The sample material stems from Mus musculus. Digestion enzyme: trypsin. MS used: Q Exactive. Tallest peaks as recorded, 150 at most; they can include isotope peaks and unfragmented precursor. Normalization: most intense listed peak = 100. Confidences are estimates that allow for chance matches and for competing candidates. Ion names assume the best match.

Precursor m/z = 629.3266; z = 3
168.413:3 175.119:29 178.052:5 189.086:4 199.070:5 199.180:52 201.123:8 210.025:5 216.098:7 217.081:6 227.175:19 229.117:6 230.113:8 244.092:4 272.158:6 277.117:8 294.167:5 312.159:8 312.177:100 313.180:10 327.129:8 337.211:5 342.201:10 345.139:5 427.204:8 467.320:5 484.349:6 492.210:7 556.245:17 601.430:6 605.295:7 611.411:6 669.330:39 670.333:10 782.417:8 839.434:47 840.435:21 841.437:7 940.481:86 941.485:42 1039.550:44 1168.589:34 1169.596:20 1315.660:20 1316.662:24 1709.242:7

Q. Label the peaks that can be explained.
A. 175.119 is y(1); 189.086 is int(DT-CO); 199.070 is int(DT-H2O); 199.180 is a(2); 201.123 is int(VT); 217.081 is int(DT); 227.175 is b(2); 229.117 is int(ID); 230.113 is int(TQ); 272.158 is int(TGL); 277.117 is int(FE); 294.167 is y(2)-H2O; 312.177 is y(2); 313.180 is y(2)+i; 327.129 is int(DTQ-H2O); 342.201 is b(3); 345.139 is int(DTQ); 427.204 is y(3); 492.210 is int(DTQF); 556.245 is y(4); 669.330 is y(5); 670.333 is y(5)+i; 782.417 is y(6); 839.434 is y(7); 840.435 is y(7)+i; 841.437 is y(7)+2i; 940.481 is y(8); 941.485 is y(8)+i; 1039.550 is y(9); 1168.589 is y(10); 1169.596 is y(10)+i; 1315.660 is y(11); 1316.662 is y(11)+i

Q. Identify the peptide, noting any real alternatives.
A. IIDTQFEVTGLLEDHR
Probability correct: 99%
Close rivals: none in contention

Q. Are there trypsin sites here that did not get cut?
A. None.

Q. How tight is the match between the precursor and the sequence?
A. Calculated m/z: 629.3267; error: -0.1 ppm.

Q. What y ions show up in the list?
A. y1, y2, y3, y4, y5, y6, y7, y8, y9, y10 and y11.

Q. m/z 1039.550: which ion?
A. The ion observed at m/z 1039.550 is y(9). It represents the last 9 residues (VTGLLEDHR), charge 1+.